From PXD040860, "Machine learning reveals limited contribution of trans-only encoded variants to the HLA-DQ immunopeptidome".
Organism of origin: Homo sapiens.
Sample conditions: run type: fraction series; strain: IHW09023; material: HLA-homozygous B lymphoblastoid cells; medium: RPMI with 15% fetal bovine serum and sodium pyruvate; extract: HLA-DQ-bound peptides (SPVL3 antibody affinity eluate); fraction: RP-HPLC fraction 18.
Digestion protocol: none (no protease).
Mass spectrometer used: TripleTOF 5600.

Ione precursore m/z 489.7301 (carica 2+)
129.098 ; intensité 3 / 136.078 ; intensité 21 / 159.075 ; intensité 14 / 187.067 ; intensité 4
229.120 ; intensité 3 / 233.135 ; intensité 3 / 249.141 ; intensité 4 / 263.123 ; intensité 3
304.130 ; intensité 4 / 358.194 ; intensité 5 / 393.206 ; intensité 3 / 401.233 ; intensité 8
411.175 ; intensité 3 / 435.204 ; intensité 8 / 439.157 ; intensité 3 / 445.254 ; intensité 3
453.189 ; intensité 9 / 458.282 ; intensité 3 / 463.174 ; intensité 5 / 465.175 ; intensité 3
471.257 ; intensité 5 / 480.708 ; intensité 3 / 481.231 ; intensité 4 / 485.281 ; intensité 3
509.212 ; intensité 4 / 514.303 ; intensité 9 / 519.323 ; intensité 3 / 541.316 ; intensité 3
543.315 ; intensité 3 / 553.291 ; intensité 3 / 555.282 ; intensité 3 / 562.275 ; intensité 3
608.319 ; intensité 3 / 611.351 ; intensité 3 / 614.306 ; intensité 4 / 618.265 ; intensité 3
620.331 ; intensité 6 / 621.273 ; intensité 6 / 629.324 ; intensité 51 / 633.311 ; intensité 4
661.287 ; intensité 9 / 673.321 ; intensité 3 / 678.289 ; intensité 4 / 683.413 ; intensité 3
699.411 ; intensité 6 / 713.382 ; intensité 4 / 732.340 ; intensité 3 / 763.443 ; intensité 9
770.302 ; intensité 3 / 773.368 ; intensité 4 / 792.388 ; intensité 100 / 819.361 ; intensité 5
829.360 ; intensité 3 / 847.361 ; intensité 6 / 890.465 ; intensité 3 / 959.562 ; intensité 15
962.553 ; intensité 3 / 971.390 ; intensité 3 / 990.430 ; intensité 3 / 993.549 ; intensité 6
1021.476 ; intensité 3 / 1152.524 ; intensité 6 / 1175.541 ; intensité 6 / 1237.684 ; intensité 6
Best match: DAYDRPEL, 0.99
Modifications: none; Formula: C42H63N11O16; Monoisotopic mass: 977.4454 Da; Mass error: +0.2 ppm; Bonds covered: 5 of 7; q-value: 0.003; Measured neutral mass: 977.446 Da; Order taken from the database: D1-A2, P6-E7
Matched peaks: 792.388 (y6) | 629.324 (y5) | 136.078 (Y immonium) | 159.075 (a2) | 514.303 (y4) | 435.204 (YDR internal) | 847.361 (b7) | 621.273 (b5) | 358.194 (y3) | 819.361 (a7) | 187.067 (b2) | 481.231 (prec-NH3++) | 249.141 (y4-NH3++) | 829.360 (b7-H2O) | 480.708 (prec-H2O++) | 465.175 (b4)